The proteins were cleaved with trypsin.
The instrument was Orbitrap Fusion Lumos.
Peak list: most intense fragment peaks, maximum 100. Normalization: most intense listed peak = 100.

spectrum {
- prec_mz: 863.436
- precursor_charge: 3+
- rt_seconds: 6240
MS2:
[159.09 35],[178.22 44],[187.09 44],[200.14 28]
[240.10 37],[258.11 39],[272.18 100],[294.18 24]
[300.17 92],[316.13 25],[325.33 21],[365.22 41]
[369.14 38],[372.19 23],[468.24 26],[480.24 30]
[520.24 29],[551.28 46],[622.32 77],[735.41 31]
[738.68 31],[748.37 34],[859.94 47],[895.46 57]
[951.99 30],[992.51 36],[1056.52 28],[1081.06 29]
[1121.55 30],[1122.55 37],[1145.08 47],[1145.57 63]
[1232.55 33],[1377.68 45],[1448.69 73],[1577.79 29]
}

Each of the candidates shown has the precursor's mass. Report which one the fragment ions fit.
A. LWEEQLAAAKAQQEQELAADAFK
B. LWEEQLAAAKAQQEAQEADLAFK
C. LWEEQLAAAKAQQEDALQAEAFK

Best fit: A
For the b and y ions, the match counts are 15 for A, 11 for B and 11 for C.

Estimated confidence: 99%
Matched peaks:
159.09	Imm-W
200.14	internal AK
240.10	internal EQ-H2O
258.11	internal EQ
272.18	a2
294.18	y2
300.17	b2
316.13	internal WE
365.22	y3
480.24	y4
551.28	y5
622.32	y6
735.41	y7
859.94	y16^2
895.46	y17^2
951.99	y18^2
992.51	y9
1121.55	y10
1122.55	y10 M+1
1145.08	y21^2
1377.68	y12
1448.69	y13